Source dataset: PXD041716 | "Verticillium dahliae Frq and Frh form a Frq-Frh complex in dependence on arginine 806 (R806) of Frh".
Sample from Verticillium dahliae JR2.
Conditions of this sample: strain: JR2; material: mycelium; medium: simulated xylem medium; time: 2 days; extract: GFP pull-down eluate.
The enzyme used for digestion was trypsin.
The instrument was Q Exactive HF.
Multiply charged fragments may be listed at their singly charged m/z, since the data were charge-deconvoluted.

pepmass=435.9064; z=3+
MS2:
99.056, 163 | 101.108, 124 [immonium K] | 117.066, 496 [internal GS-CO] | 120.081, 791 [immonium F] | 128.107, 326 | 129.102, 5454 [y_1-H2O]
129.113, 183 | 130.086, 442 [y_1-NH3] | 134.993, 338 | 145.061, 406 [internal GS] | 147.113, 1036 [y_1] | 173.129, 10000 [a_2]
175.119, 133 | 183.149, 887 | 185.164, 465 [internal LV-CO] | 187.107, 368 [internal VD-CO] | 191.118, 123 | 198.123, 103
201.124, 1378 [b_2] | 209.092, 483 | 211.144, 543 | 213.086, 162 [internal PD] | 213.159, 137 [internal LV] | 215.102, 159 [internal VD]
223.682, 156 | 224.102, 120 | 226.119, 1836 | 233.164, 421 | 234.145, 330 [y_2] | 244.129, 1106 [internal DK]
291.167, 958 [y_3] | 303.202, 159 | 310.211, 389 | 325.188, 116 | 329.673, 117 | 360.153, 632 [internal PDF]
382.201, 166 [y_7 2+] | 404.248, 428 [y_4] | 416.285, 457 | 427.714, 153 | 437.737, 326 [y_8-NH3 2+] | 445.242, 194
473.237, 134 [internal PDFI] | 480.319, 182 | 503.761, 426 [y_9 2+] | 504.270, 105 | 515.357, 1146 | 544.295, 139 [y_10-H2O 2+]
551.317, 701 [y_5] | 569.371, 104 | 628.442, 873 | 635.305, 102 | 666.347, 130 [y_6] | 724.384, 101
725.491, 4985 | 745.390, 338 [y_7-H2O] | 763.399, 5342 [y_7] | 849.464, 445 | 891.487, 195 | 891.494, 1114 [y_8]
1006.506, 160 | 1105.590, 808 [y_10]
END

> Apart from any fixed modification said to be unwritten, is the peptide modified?
None.

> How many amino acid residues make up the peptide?
Number of residues: 12.

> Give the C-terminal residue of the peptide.
The residue is lysine (K).

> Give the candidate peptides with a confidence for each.
SLVDKPDFIGSK
Match confidence: 99%

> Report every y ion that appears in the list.
y1, y2, y3, y4, y5, y6, y7, y8, y9 and y10.

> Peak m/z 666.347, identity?
The peak at m/z 666.347 is the ion y_6, which here means the last 6 residues (DFIGSK), charge 1+.

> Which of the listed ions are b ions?
b2.

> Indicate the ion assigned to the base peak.
The ion observed at m/z 173.129 is a_2. It represents the first 2 residues (SL), charge 1+, minus CO.